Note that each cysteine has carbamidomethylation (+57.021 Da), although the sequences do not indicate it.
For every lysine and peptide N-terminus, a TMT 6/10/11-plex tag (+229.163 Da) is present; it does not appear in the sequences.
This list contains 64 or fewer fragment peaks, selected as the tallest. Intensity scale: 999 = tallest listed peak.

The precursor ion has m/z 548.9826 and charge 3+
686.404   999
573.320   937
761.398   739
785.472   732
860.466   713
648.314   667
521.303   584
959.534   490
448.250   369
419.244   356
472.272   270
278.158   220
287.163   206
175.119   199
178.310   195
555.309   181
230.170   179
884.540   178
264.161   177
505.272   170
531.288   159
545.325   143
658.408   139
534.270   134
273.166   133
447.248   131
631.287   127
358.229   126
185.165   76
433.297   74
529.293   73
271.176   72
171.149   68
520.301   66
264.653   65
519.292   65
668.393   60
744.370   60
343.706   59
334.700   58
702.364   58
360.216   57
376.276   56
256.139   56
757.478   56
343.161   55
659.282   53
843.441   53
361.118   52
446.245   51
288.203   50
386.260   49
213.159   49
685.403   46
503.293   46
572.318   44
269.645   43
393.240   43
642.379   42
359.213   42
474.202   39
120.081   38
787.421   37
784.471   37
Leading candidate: QNTLVVLNDMLR - very high, 99%
Formula: C68[13C]4H126N19[15N]O21S; Calculated mass: 1643.9232 Da; Error: +1.7 ppm; Share of listed intensity explained: 68%; Backbone bonds with an ion: 11 of 11
Peak labels:
y1 175.119
y2 288.203
y3 419.244
y4 534.270
y5 648.314
y6 761.398
y7 860.466
y8 959.534
b1 358.229
b2 472.272
b3 573.320
b4 686.404
b5 785.472
b6 884.540
y2-NH3 271.176
y5-NH3 631.287
y6-NH3 744.370
y7-NH3 843.441
b3-H2O 555.309
b4-H2O 668.393
a3 545.325
a4 658.408
a5 757.478
int. LV-CO 185.165
int. LV 213.159
int. LND 343.161
int. NDM 361.118
int. LNDM 474.202
intact tag 230.170

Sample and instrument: Sample species: Arabidopsis thaliana. Experimental condition: strain: Col-4; material: seedlings; genotype: wild type; medium: half-strength Murashige and Skoog, 1% sucrose, agar; fraction: 5. Proteins were subjected to digestion with trypsin. The fragmentation method was HCD, and the measurements were made on Orbitrap Fusion Lumos.